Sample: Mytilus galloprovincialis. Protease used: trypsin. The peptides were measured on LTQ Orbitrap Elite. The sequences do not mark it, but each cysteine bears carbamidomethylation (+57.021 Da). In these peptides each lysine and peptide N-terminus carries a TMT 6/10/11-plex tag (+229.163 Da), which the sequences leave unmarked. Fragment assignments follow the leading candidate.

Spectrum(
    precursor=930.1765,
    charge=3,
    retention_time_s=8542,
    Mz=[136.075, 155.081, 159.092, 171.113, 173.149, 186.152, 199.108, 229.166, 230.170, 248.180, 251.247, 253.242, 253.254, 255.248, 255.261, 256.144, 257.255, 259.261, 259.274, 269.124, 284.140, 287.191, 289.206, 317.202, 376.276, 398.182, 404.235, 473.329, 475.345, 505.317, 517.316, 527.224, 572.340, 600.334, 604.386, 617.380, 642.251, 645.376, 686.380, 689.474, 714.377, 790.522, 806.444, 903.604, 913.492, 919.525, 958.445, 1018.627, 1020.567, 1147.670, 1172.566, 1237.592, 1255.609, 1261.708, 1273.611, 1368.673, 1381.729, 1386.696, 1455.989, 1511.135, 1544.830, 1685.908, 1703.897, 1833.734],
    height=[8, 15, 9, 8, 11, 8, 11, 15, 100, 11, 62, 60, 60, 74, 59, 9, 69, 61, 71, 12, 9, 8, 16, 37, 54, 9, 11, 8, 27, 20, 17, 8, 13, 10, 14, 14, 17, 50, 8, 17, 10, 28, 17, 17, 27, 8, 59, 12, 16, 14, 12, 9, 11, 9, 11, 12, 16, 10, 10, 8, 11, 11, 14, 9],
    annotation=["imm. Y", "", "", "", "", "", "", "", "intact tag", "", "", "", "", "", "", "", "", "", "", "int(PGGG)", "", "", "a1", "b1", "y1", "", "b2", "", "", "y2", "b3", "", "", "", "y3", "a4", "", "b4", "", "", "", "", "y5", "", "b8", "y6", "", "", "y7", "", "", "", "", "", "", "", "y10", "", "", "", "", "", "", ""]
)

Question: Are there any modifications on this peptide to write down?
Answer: No, nothing to report.

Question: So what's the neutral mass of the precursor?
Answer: 2787.508 Da; that is (m/z − 1.00728) times 3.

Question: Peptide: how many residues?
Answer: The peptide is 23 residues long.

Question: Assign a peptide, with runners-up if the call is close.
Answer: SSLQPGGGVQPGLPTYTLSDVEK, probability 0.99
Another precursor seems to contribute: SPWNEDITTIVK (2+), giving y2 475.345, b3 600.334, y4 689.474, b4 714.377, y5 790.522, y6 903.604, b6 958.445, y7 1018.627, y8 1147.670